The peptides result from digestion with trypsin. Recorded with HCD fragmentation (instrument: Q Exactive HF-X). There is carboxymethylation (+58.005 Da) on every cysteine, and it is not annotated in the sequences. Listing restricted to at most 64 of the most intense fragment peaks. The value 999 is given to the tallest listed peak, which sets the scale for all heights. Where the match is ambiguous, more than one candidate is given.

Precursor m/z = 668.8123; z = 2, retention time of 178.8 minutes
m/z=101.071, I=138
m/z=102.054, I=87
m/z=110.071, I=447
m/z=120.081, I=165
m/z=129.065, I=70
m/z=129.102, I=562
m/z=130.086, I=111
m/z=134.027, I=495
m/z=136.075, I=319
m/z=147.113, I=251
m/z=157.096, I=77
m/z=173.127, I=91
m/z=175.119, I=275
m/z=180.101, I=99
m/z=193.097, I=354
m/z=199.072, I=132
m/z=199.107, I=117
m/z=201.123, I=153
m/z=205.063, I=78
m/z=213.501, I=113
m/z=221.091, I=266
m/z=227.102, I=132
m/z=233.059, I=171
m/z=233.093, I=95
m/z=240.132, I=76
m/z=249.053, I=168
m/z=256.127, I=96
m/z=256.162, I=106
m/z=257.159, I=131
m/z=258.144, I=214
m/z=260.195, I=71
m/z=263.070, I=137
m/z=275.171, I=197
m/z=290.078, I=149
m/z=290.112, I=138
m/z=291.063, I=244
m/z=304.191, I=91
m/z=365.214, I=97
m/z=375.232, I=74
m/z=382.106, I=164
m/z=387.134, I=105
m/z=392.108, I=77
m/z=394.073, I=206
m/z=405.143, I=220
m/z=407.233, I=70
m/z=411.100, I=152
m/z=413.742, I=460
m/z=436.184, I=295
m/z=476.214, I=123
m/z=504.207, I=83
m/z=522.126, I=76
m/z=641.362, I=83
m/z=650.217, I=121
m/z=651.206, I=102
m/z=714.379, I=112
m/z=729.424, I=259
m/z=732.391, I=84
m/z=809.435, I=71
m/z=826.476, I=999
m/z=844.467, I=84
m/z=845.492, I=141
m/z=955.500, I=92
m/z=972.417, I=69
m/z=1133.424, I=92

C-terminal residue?
Residue: arginine (R).

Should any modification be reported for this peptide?
Negative.

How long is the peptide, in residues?
The peptide has 12 residues.

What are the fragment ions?
| m/z | ion |
|---|---|
| 175.119 | y1 |
| 375.232 | y3 |
| 729.424 | y7 |
| 365.214 | y7++ |
| 826.476 | y8 |
| 413.742 | y8++ |
| 221.091 | b2 |
| 382.106 | b3 |
| 193.097 | a2 |
| 240.132 | internal-TGV-H2O |
| 256.127 | internal-PTG |
| 258.144 | internal-TGV |
| 102.054 | imm. E |
| 136.075 | imm. Y |

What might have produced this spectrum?
GYCEPPTGVSLR
Est. probability: 0.99

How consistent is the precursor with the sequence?
We calculate m/z 668.8137, so the error is -2.1 ppm.

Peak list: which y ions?
y1, y3, y7 and y8.

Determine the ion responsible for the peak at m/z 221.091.
That peak, m/z 221.091, is b2: the first 2 residues (GY), charge 1+.